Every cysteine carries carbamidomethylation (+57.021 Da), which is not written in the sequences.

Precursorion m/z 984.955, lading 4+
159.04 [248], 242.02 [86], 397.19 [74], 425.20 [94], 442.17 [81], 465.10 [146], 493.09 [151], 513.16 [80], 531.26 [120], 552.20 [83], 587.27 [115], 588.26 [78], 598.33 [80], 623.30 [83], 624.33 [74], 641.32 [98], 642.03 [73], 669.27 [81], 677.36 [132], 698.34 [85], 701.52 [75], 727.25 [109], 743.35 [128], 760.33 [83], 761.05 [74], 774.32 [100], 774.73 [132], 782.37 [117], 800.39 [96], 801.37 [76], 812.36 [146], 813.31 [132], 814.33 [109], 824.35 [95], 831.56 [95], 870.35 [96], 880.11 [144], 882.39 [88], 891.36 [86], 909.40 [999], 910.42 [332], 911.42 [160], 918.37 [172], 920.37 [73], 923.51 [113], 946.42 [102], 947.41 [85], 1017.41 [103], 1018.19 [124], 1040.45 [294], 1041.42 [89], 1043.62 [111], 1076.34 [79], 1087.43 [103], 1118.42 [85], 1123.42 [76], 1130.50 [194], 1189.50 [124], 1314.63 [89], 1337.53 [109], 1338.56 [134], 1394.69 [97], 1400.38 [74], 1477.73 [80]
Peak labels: 159.04 -> imm. W | 397.19 -> y3+ | 587.27 -> b5+ | 669.27 -> y13++ | 677.36 -> b13++ | 698.34 -> y6+ | 812.36 -> y8+ | 891.36 -> y9-H2O+ | 909.40 -> y9+ | 910.42 -> y9+ M+1 | 920.37 -> b19-H2O++ | 1040.45 -> y10+ | 1041.42 -> y10+ M+1 | 1087.43 -> b22++ | 1337.53 -> y13+ | 1394.69 -> y14+ or y28++
Possible peptides:
  TKDLESTGLGFM[Oxidation]GM[Oxidation]GVSGGEEGALWGPSLMPGGTEASYK, 0.90
Modifications: oxidation on M12 and oxidation on M14; Matched intensity: 38%; Protein's organism: Trichodesmium erythraeum; Precursor neutral mass: 3935.791 Da; Order taken from the database: T1-E5, S6-G13, M14-G22, A23-G26, P27-L29, T34-A36, S37-K39

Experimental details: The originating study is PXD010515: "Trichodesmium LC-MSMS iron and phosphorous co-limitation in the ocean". The analysed material came from Trichodesmium erythraeum IMS101. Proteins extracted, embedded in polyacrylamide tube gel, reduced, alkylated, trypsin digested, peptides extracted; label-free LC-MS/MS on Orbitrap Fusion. Experimental condition: strain: IMS101. Digestion of the proteins employed trypsin. MS instrument: Orbitrap Fusion. Fragment m/z values are accurate only to about 0.5.